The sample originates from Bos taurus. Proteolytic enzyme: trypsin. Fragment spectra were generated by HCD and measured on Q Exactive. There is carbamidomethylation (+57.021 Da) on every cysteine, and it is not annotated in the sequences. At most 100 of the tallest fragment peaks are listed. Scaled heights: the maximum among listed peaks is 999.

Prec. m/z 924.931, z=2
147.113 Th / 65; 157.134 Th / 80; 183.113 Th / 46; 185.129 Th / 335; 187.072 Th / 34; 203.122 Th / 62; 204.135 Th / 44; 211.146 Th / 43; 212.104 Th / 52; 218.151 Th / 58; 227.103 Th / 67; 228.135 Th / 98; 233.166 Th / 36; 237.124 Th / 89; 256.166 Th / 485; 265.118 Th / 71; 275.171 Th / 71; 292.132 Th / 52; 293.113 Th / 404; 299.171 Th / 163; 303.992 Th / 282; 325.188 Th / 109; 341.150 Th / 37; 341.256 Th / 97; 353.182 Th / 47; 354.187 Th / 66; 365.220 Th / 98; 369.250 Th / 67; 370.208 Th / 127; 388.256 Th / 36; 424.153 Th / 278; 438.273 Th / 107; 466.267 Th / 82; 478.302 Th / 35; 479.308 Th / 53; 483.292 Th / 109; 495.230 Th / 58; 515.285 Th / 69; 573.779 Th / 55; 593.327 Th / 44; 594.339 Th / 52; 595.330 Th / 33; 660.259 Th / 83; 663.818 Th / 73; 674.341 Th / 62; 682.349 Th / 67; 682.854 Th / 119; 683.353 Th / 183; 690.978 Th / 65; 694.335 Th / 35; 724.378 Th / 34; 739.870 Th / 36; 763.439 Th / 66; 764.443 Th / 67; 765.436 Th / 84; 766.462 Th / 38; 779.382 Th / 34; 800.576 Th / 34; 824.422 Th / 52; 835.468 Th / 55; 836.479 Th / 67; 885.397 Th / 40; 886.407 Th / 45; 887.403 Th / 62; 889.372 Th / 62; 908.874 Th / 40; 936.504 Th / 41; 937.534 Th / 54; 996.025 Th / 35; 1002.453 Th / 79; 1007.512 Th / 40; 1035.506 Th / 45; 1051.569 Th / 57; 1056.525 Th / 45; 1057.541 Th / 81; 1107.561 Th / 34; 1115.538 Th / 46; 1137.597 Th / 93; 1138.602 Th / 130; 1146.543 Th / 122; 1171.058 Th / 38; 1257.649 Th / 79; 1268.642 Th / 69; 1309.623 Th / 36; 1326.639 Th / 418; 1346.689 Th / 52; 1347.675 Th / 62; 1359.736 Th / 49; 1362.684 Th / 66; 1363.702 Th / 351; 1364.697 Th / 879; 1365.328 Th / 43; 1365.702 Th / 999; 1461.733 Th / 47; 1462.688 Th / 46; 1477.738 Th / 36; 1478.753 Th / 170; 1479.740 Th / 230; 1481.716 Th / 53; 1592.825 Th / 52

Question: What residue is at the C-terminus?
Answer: Leucine or isoleucine, symbol L/I.

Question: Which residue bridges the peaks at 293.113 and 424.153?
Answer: The spacing of 131.040 matches methionine (M), whose residue mass is 131.040.

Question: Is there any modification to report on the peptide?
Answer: No.

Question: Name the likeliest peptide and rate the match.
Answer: {"YEMVPNLLTQHCACI": "good"}

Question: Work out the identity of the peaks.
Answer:
| m/z | ion |
|---|---|
| 265.118 | a2 |
| 292.132 | y2 |
| 293.113 | b2 |
| 424.153 | b3 |
| 660.259 | y5 |
| 663.818 | b11++ |
| 889.372 | y7 |
| 1002.453 | y8 |
| 1115.538 | y9 |
| 1309.623 | b11-NH3 |
| 1326.639 | b11 |

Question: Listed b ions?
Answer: b2, b3 and b11.